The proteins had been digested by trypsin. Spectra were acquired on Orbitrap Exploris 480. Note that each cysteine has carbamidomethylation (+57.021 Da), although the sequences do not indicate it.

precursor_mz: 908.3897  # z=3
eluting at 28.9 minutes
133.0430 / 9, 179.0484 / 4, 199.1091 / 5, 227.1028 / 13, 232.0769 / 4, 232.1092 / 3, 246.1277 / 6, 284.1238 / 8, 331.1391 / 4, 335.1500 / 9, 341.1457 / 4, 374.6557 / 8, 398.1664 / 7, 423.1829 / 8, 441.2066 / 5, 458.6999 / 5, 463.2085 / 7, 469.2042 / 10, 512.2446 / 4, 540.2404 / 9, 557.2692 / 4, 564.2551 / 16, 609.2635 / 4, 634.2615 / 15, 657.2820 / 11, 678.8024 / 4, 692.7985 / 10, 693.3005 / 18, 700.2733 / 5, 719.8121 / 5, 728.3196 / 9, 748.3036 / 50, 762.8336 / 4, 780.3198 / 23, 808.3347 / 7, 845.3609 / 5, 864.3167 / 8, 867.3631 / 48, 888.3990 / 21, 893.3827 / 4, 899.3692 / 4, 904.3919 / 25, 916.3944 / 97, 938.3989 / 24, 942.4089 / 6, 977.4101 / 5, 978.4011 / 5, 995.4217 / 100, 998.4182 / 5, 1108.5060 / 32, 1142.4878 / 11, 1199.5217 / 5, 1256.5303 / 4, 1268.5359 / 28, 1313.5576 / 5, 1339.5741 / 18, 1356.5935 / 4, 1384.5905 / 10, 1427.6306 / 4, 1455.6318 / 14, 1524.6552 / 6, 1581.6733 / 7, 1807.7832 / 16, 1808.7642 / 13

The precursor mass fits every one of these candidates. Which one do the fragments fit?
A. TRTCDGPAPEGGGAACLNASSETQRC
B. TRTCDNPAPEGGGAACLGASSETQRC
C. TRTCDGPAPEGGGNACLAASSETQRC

Answer: B
The matched b and y ions number 17 for A, 35 for B and 17 for C.

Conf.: high, 99%
What each peak is:
* 995.4217 = y9
* 916.3944 = b8
* 748.3036 = b6
* 867.3631 = y7
* 1108.5060 = y10
* 1268.5359 = y11
* 904.3919 = y18^2+
* 938.3989 = y8
* 888.3990 = a8
* 693.3005 = y5
* 1339.5741 = y12
* 1807.7832 = y18
* 564.2551 = y4
* 634.2615 = b5
* 1455.6318 = b15
* 227.1028 = int PE
* 1142.4878 = b10
* 657.2820 = b13^2+
* 692.7985 = b14^2+
* 1384.5905 = b14
* 469.2042 = int PEGGGA
* 133.0430 = C(cam) immonium
* 335.1500 = y2
* 728.3196 = b15^2+
* 423.1829 = b7^2+
* 374.6557 = b6^2+
* 284.1238 = int PEG
* 398.1664 = int DNPA
* 463.2085 = y3
* 1581.6733 = y16
* 808.3347 = b16^2+
* 1524.6552 = y15
* 1199.5217 = b11
* 458.6999 = b8^2+
* 845.3609 = b7
* 719.8121 = b15-NH3^2+
* 1313.5576 = b13
* 199.1091 = int PE-CO
* 977.4101 = y9-H2O
* 978.4011 = y9-NH3
* 341.1457 = int PEGG
* 1256.5303 = b12
* 899.3692 = b8-NH3
* 179.0484 = y1
* 1427.6306 = a15
* 762.8336 = y15^2+
* 232.0769 = int AC
* 893.3827 = b18^2+
* 1356.5935 = a14
* 232.1092 = y3^2+